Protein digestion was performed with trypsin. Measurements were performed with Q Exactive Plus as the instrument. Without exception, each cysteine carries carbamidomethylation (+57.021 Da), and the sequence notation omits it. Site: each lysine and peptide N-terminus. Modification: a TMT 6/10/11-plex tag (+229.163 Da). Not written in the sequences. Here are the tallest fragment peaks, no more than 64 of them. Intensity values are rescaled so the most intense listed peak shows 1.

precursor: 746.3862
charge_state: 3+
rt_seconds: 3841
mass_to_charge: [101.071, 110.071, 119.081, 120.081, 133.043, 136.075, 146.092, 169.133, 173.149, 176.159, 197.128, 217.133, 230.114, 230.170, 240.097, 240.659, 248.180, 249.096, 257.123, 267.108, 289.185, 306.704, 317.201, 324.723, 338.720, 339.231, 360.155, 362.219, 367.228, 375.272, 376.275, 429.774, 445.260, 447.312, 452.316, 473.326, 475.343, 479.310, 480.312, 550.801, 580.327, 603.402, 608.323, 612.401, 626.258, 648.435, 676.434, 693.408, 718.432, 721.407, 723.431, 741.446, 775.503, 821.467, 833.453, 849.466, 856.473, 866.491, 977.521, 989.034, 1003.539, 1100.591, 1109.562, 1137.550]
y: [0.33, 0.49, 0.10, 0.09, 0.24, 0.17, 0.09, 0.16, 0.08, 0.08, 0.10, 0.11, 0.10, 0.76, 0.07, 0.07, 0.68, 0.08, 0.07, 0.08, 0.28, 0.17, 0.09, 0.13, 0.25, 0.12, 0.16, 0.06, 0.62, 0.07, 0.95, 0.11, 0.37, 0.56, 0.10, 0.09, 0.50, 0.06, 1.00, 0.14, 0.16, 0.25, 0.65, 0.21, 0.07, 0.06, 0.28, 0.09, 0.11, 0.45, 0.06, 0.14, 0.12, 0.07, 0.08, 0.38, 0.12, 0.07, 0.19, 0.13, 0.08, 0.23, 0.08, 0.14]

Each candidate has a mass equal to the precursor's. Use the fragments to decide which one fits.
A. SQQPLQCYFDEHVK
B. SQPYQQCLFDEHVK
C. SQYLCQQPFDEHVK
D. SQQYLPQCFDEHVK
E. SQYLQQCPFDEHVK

E, SQYLQQCPFDEHVK.

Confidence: 99%
Peak annotations: 376.275 is y1 | 475.343 is y2 | 612.401 is y3 | 306.704 is y3 2+ | 741.446 is y4 | 856.473 is y5 | 1003.539 is y6 | 1100.591 is y7 | 550.801 is y7 2+ | 317.201 is b1 | 445.260 is b2 | 608.323 is b3 | 721.407 is b4 | 849.466 is b5 | 977.521 is b6 | 1137.550 is b7 | 723.431 is y4-H2O | 362.219 is y4-H2O 2+ | 580.327 is a3 | 693.408 is a4 | 821.467 is a5 | 1109.562 is a7 | 249.096 is int EH-H2O | 257.123 is int QQ | 267.108 is int EH | 360.155 is int PFD | 626.258 is int PFDEH | 101.071 is Q immonium | 110.071 is H immonium | 120.081 is F immonium | 133.043 is C(cam) immonium | 136.075 is Y immonium | 230.170 is cleaved tag